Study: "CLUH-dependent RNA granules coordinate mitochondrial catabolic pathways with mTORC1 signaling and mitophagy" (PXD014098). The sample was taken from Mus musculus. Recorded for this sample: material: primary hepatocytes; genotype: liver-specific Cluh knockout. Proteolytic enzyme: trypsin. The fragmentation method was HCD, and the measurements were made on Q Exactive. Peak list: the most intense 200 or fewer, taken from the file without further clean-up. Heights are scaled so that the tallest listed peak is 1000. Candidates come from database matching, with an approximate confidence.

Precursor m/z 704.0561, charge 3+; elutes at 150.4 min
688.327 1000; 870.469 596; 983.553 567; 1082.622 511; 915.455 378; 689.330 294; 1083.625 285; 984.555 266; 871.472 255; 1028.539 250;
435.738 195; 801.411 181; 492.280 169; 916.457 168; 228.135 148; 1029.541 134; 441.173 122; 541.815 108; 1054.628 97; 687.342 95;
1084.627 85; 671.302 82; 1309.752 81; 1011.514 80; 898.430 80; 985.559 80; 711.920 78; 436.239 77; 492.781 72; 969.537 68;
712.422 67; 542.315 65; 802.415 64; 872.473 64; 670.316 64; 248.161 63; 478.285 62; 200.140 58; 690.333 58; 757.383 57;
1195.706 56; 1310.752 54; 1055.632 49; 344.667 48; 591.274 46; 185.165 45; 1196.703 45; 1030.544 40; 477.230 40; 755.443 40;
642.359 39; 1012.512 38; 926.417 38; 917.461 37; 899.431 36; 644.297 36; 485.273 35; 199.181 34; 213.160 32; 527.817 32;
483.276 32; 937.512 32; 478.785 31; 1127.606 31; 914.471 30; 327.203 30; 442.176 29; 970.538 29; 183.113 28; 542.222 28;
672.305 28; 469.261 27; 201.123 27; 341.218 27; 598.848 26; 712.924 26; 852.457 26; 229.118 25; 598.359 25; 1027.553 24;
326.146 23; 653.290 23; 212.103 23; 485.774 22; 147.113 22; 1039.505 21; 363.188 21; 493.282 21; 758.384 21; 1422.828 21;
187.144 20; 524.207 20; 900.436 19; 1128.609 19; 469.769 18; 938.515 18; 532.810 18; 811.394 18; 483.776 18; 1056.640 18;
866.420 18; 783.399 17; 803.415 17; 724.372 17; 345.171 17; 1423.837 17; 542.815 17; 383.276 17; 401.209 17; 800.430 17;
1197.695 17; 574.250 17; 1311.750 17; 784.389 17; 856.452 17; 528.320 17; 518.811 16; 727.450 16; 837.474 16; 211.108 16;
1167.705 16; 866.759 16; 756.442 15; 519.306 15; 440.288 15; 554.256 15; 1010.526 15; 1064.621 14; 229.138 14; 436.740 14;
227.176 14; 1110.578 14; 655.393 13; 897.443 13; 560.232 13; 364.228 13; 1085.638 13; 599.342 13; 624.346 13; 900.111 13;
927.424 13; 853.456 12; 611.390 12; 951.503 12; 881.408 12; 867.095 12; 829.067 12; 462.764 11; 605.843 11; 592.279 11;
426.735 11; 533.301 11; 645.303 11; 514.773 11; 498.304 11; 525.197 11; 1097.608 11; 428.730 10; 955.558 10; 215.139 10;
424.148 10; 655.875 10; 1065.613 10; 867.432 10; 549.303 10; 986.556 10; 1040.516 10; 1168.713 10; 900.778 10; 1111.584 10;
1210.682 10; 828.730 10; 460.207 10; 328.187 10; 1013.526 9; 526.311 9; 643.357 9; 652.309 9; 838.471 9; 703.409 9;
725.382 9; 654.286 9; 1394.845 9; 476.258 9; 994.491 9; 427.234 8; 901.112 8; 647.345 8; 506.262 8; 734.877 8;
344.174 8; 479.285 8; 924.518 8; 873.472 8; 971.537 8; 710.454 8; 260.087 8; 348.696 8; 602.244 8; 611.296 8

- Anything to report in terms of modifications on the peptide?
  Yes, record deamidation on N17.

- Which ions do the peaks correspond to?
  147.113 -> y1 +K, 248.161 -> y2 +T, 363.188 -> y3 +N[+0.9840], 477.230 -> y4 +N, 591.274 -> y5 +N, 688.327 -> y6 +P, 344.667 -> y6^2, 801.411 -> y7 +L, 401.209 -> y7^2, 915.455 -> y8 +N, 1028.539 -> y9 +I, 514.773 -> y9^2, 1127.606 -> y10 +V, 227.176 -> b2 +LI, 383.276 -> b3 +R, 498.304 -> b4 +D, 642.359 -> b6 +GS, 755.443 -> b7 +I, 870.469 -> b8 +D, 435.738 -> b8^2, 983.553 -> b9 +L, 492.280 -> b9^2, 1082.622 -> b10 +V, 541.815 -> b10^2, 1195.706 -> b11 +I, 598.359 -> b11^2, 1309.752 -> b12 +N, 1422.828 -> b13 +L, 711.920 -> b13^2, 460.207 -> y4-17, 574.250 -> y5-17, 670.316 -> y6-18, 671.302 -> y6-17, 783.399 -> y7-18, 784.389 -> y7-17, 897.443 -> y8-18, 898.430 -> y8-17, 1010.526 -> y9-18, 1011.514 -> y9-17, 506.262 -> y9-17^2, 1110.578 -> y10-17, 624.346 -> b6-18, 852.457 -> b8-18, 426.735 -> b8-18^2, 483.276 -> b9-18^2, 1064.621 -> b10-18, 532.810 -> b10-18^2, 533.301 -> b10-17^2, 199.181 -> a2, 727.450 -> a7, 955.558 -> a9, 1054.628 -> a10, 1167.705 -> a11, 1394.845 -> a13, 183.113 -> int SI-18, 185.165 -> int LV-28, 200.140 -> int IN-28, 201.123 -> int SI, 212.103 -> int PN, 213.160 -> int LV, 228.135 -> int IN, 229.118 -> int ID, 260.087 -> int DGS, 326.146 -> int PNN, 327.203 -> int VIN, 328.187 -> int DLV, 341.218 -> int INL, 440.288 -> int LVIN, 441.173 -> int PNNN[+0.9840], 542.222 -> int PNNN[+0.9840]T, 229.138 -> int IN M+1, 345.171 -> y6^2 M+1, 427.234 -> b8-18^2 M+1, 436.239 -> b8^2 M+1, 436.740 -> b8^2 M+2, 442.176 -> int PNNN[+0.9840] M+1, 483.776 -> b9-18^2 M+1, 492.781 -> b9^2 M+1, 493.282 -> b9^2 M+2, 542.315 -> b10^2 M+1, 542.815 -> b10^2 M+2, 592.279 -> y5 M+1, 643.357 -> b6 M+1, 672.305 -> y6-17 M+1, 689.330 -> y6 M+1, 690.333 -> y6 M+2, 712.422 -> b13^2 M+1, 712.924 -> b13^2 M+2, 756.442 -> b7 M+1, 802.415 -> y7 M+1, 803.415 -> y7 M+2, 853.456 -> b8-18 M+1, 871.472 -> b8 M+1, 872.473 -> b8 M+2, 873.472 -> b8 M+3, 899.431 -> y8-17 M+1, 900.436 -> y8-17 M+2, 916.457 -> y8 M+1, 917.461 -> y8 M+2, 984.555 -> b9 M+1, 985.559 -> b9 M+2, 986.556 -> b9 M+3, 1012.512 -> y9-17 M+1, 1029.541 -> y9 M+1, 1030.544 -> y9 M+2, 1055.632 -> a10 M+1, 1056.640 -> a10 M+2, 1083.625 -> b10 M+1, 1084.627 -> b10 M+2, 1085.638 -> b10 M+3, 1111.584 -> y10-17 M+1, 1128.609 -> y10 M+1, 1168.713 -> a11 M+1, 1196.703 -> b11 M+1, 1310.752 -> b12 M+1, 1311.750 -> b12 M+2, 1423.837 -> b13 M+1

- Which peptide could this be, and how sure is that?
  * LIRDGSIDLVINLPNNN[+0.9840]TK 95%
* LIRDGSIDLVINLPNN[+0.9840]NTK 5%

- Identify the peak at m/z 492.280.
  The peak at m/z 492.280 is b9^2: the first 9 residues (LIRDGSIDL), charge 2+.

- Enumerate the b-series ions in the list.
  b2, b3, b4, b6, b7, b8, b9, b10, b11, b12 and b13.

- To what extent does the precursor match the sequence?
  Using the theoretical m/z of 704.0549, one obtains an error of +1.7 ppm.

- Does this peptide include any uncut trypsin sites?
  1 missed, following R3.